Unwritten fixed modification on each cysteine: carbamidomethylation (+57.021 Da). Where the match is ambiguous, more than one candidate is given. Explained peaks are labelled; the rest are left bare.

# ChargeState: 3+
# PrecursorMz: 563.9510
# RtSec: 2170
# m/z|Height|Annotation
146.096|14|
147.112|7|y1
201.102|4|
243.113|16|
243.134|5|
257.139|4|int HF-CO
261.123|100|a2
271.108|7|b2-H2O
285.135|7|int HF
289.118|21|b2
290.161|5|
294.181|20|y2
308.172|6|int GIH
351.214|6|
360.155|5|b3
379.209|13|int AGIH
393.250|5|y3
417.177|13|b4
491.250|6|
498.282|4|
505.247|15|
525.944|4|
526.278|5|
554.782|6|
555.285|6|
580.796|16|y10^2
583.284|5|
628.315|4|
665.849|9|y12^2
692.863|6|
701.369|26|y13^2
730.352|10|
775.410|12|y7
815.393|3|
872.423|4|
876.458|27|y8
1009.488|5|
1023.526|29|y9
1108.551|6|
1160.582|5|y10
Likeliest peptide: [Delta:H(2)C(2)]-DFAGIHFTGSTHVFK, probability 85%
Precursor mass error: +0.0 ppm | Matched intensity: 70% | Bond coverage: 10 of 14 | Residues whose order the peaks leave open: D1-F2, G9-H12

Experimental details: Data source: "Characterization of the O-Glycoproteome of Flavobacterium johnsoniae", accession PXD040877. Taxonomy: Flavobacterium johnsoniae UW101. Sample details: strain: UW101; extract: SDS-PAGE gel bands, trypsin digest. Cleavage enzyme: trypsin. Which instrument? Orbitrap Fusion Lumos.